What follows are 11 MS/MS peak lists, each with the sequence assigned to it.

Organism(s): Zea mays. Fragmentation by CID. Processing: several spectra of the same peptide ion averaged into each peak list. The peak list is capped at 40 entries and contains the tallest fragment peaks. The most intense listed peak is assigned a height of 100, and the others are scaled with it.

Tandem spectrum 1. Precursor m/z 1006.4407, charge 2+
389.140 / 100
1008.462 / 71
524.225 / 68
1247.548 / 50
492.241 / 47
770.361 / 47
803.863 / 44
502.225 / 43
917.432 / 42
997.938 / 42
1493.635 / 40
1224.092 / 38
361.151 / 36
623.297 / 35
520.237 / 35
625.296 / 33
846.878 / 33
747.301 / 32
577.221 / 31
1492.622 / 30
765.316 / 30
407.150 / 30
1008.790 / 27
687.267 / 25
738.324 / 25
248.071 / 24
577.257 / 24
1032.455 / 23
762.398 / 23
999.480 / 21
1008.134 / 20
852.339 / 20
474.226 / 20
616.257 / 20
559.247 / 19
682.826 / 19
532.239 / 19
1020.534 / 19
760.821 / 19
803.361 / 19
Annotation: y4 (524.225) | y5 (623.297) | y6 (770.361) | y7 (917.432) | y8 (1032.455) | y10 (1247.548) | y13 (1492.622) | y14²⁺ (803.361) | y15²⁺ (846.878) | b4 (407.150) | b5 (520.237) | b6 (577.257) | b8 (765.316) | b9 (852.339) | b4-H2O (389.140) | b5-H2O (502.225) | b6-H2O (559.247) | b7-H2O (616.257) | b8-H2O (747.301) | a5 (492.241) | y13 M+1 (1493.635)
Match: DGFSIGGMSQDFFVDDFK (confident, 99%)
Order not fixed by the main ion series: D1-F3, G7-M8, D15-K18

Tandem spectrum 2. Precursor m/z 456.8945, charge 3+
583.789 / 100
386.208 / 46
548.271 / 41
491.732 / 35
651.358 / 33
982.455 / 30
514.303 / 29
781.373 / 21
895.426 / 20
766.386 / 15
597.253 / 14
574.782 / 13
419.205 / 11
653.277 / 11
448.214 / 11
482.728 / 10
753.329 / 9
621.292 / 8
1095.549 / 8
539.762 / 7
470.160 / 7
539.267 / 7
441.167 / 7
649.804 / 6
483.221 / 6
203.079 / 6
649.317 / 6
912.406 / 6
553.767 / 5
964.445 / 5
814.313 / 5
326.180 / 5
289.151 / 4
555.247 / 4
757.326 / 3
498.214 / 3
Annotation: y2 (289.151) | y3 (386.208) | y4 (514.303) | y5 (651.358) | y5²⁺ (326.180) | y6 (766.386) | y7 (895.426) | y7²⁺ (448.214) | y8 (982.455) | y8²⁺ (491.732) | y9 (1095.549) | y9²⁺ (548.271) | y10²⁺ (583.789) | y11²⁺ (649.317) | b2 (203.079) | y8-H2O (964.445) | y8-H2O²⁺ (482.728) | y9-H2O²⁺ (539.267) | y9-NH3²⁺ (539.762) | y10-H2O²⁺ (574.782) | b9-H2O²⁺ (483.221)
Match: AMALSEDHKPNR (confident, 99%)
Order not fixed by the main ion series: N11-R12

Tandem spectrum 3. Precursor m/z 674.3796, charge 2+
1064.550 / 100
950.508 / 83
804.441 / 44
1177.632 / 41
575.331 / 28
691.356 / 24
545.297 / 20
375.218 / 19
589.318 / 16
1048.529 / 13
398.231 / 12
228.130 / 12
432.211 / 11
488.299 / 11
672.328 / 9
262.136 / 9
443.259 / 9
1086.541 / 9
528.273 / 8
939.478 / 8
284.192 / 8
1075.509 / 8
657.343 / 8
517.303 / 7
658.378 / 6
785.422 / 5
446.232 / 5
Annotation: y2 (262.136) | y3 (375.218) | y4 (488.299) | y5 (575.331) | y8 (950.508) | y9 (1064.550) | y10 (1177.632) | y10²⁺ (589.318) | b3 (284.192) | b4 (398.231) | b5 (545.297) | b6 (658.378) | y7-H2O (785.422) | b5-NH3 (528.273) | a5 (517.303) | int. IN (228.130)
Match: AVINFLDSILDK (confident, 99%)
Order not fixed by the main ion series: A1-V2, D11-K12

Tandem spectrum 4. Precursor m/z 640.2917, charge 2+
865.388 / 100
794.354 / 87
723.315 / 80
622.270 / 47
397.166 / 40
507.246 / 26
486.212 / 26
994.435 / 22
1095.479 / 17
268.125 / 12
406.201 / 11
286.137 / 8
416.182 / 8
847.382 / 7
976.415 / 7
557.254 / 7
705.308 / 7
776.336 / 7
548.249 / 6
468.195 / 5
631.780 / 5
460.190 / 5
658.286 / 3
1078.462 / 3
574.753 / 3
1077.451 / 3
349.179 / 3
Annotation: y3 (349.179) | y4 (406.201) | y5 (507.246) | y6 (622.270) | y7 (723.315) | y8 (794.354) | y9 (865.388) | y10 (994.435) | y11 (1095.479) | y11²⁺ (548.249) | b3 (286.137) | b5 (486.212) | b6 (557.254) | b7 (658.286) | y7-H2O (705.308) | y8-H2O (776.336) | y9-H2O (847.382) | y10-H2O (976.415) | y11-H2O (1077.451) | y11-NH3 (1078.462) | y12-H2O²⁺ (574.753) | b3-H2O (268.125) | b4-H2O (397.166) | b5-H2O (468.195) | prec-NH3²⁺ (631.780)
Match: [+42.0106]-AATEAATDTGSSR (confident, 99%)
Order not fixed by the main ion series: A1-A2, S11-R13

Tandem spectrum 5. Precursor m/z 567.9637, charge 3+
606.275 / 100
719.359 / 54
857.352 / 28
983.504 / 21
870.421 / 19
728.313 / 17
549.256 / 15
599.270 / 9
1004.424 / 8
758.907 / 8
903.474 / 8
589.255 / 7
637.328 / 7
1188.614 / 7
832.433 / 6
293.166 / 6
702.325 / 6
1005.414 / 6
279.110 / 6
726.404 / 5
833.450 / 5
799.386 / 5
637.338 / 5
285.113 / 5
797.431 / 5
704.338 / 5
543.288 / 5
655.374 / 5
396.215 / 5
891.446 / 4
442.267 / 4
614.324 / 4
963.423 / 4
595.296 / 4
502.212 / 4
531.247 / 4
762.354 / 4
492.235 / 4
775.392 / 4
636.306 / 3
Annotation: y4 (492.235) | y5 (549.256) | y6 (606.275) | y7 (719.359) | y9 (903.474) | y12 (1188.614) | b9 (799.386) | b10 (870.421) | b11 (983.504) | y5-H2O (531.247) | y6-NH3 (589.255)
Match: DAAAGKPSTAIIGGSTER (fairly confident, 90%)
Order not fixed by the main ion series: D1-K6, P7-T9, S15-R18

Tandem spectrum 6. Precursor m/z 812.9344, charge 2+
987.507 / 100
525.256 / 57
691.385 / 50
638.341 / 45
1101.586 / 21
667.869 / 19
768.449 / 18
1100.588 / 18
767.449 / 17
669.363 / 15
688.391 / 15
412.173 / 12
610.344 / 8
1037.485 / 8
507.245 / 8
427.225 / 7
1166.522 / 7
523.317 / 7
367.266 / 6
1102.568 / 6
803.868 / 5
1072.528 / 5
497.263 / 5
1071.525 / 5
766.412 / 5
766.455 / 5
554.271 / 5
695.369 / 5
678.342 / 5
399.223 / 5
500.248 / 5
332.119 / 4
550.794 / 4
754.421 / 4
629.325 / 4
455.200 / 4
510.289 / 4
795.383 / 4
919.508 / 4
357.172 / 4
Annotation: y6 (688.391) | y9 (987.507) | y10 (1100.588) | y10²⁺ (550.794) | y13²⁺ (691.385) | b5 (412.173) | b6 (525.256) | b7 (638.341) | b6-H2O (507.245) | a6 (497.263) | a7 (610.344) | y10 M+1 (1101.586)
Match: DGAPALIPSDPISLMK (fairly confident, 90%)
Order not fixed by the main ion series: D1-A3, P4-A5, P8-D10, P11-K16

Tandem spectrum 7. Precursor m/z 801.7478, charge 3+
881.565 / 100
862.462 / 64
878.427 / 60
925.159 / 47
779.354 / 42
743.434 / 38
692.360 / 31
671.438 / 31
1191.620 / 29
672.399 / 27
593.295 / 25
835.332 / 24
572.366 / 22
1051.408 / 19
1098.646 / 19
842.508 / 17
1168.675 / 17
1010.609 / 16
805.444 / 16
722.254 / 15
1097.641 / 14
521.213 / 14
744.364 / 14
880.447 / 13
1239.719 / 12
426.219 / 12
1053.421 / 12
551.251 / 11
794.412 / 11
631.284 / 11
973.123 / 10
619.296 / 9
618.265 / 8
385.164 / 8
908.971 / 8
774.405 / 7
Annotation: y5 (572.366) | y6 (671.438) | y8 (881.565) | y9 (1010.609) | y10 (1097.641) | y11 (1168.675) | y12 (1239.719) | b4 (521.213) | b8 (835.332) | b10 (1051.408) | int. ASEP (385.164) | y10 M+1 (1098.646)
Match: DIYEADGADTIAASEPLVVLVNK (fairly confident, 90%)
Order not fixed by the main ion series: D1-E4, A5-A8, D9-T10, P16-L17, V19-K23

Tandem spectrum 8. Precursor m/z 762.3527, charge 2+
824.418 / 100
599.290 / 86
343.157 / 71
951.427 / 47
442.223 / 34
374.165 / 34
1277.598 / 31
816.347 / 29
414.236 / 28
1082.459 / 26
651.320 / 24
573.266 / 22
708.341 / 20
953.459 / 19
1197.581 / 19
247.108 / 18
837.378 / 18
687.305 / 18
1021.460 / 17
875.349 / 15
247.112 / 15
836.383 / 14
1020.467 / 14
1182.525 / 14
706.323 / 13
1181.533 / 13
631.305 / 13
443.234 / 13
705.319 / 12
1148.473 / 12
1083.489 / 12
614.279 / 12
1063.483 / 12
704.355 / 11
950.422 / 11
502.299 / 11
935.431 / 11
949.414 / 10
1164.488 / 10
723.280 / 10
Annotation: y2 (247.112) | y6 (651.320) | y7 (708.341) | y8 (837.378) | y9 (951.427) | y10 (1082.459) | y11 (1181.533) | b3 (343.157) | b4 (442.223) | b5 (573.266) | b6 (687.305) | b7 (816.347) | b11 (1164.488) | b12 (1277.598) | a4 (414.236) | y11 M+1 (1182.525)
Match: DVQVMNEGPGHIPM (confident, 99%)
Order not fixed by the main ion series: D1-Q3, P9-H11, P13-M14

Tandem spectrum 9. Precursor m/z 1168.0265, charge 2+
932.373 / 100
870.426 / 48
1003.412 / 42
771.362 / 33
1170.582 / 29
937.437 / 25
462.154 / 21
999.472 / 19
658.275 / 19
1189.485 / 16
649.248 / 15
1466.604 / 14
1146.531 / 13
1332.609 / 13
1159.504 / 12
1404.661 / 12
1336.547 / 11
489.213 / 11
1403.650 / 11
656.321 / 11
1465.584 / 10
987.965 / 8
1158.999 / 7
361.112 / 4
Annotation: y4 (489.213) | y5 (649.248) | y7 (932.373) | y8 (1003.412) | y9 (1189.485) | y10 (1336.547) | y11 (1465.584) | y15²⁺ (937.437) | y16²⁺ (987.965) | b3 (361.112) | b4 (462.154) | b6 (658.275) | b7 (771.362) | b8 (870.426) | b9 (999.472) | b10 (1146.531) | b11 (1332.609) | b12 (1403.650) | prec-H2O²⁺ (1158.999) | prec-NH3²⁺ (1159.504) | b12 M+1 (1404.661) | y11 M+1 (1466.604)
Match: AC[+57.0215]ETPVLVEFWAPWC[+57.0215]GPC[+57.0215]R (confident, 99%)
Order not fixed by the main ion series: A1-E3, P5-V6, P13-W14, G16-R19

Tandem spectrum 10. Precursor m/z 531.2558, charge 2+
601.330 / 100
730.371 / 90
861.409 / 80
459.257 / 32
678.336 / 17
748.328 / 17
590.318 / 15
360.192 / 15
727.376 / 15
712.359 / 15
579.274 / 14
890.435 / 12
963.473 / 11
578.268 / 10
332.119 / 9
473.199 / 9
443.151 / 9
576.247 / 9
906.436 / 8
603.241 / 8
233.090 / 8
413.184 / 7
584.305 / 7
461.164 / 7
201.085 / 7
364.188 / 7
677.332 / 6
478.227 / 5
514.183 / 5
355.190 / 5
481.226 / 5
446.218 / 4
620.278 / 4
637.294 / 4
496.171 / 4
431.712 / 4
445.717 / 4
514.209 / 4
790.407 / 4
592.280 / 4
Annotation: y3 (360.192) | y4 (459.257) | y6 (601.330) | y7 (730.371) | y8 (861.409) | b2 (201.085) | b3 (332.119) | b4 (461.164) | b6 (603.241) | y6-NH3 (584.305) | y7-H2O (712.359) | b4-H2O (443.151) | b5-H2O (514.183)
Match: AEMEAAVGQR (confident, 99%)
Order not fixed by the main ion series: A1-E2, G8-R10

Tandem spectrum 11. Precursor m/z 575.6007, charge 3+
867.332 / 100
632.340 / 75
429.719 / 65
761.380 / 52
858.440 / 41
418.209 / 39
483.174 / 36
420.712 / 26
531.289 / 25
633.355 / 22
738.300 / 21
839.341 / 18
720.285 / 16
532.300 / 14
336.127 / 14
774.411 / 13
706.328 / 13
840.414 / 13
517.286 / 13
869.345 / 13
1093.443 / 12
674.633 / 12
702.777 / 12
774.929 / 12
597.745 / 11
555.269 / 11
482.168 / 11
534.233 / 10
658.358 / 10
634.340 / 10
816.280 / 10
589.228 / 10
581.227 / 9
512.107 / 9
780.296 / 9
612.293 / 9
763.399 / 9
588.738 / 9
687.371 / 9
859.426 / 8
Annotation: y3 (418.209) | y4 (531.289) | y5 (632.340) | y6 (761.380) | y7 (858.440) | y7²⁺ (429.719) | b4 (483.174) | b7 (738.300) | b8 (867.332) | b10 (1093.443) | b11²⁺ (597.745) | y7-H2O (840.414) | y7-H2O²⁺ (420.712) | b3-H2O (336.127) | b7-H2O (720.285) | b11-H2O²⁺ (588.738) | a8 (839.341) | y4 M+1 (532.300) | y5 M+1 (633.355)
Match: DTHEPTGEPETLWGR (confident, 99%)
Order not fixed by the main ion series: D1-E4, P5-G7, W13-R15